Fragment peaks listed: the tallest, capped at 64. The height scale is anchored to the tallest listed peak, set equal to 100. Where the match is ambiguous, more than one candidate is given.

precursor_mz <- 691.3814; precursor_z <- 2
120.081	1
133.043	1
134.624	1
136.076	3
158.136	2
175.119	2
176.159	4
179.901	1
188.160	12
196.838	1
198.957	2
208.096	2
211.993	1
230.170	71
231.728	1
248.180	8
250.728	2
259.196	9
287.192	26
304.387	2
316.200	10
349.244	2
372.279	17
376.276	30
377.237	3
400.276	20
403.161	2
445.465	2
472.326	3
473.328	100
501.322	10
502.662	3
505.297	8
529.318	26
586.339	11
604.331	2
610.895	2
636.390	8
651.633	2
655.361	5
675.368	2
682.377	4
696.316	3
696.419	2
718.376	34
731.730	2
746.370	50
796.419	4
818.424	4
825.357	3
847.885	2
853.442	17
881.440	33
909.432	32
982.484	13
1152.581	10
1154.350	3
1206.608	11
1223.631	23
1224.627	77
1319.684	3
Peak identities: 376.28 -> y(1); 473.33 -> y(2); 636.39 -> y(3); 796.42 -> y(4); 853.44 -> y(5); 982.48 -> y(6); 287.19 -> b(1); 400.28 -> b(2); 529.32 -> b(3); 586.34 -> b(4); 746.37 -> b(5); 909.43 -> b(6); 259.20 -> a(1); 372.28 -> a(2); 501.32 -> a(3); 718.38 -> a(5); 881.44 -> a(6); 682.38 -> precursor-H2O^2+; 133.04 -> immonium C(cam); 136.08 -> immonium Y; 230.17 -> intact tag
Candidates, best first:
  (+229.16)-GLEGC(+57.02)YPK(+229.16)	0.99
Formula: C56[13C]8H102N12[15N]2O17S
Theoretical neutral mass: 1380.7477 Da
Share of listed intensity explained: 69%
Cleavages seen: 7 of 7
Residues whose order the peaks leave open: none

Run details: The origin of the sample is Homo sapiens. Recorded for this sample: material: lung tissue; clinical group: never-smoker lung adenocarcinoma without EGFR or ALK alteration; extract: tryptic peptides, high-pH reversed-phase fraction, global proteome; fraction: 20. Cleavage enzyme: trypsin. Instrument = Q Exactive; fragmentation = HCD.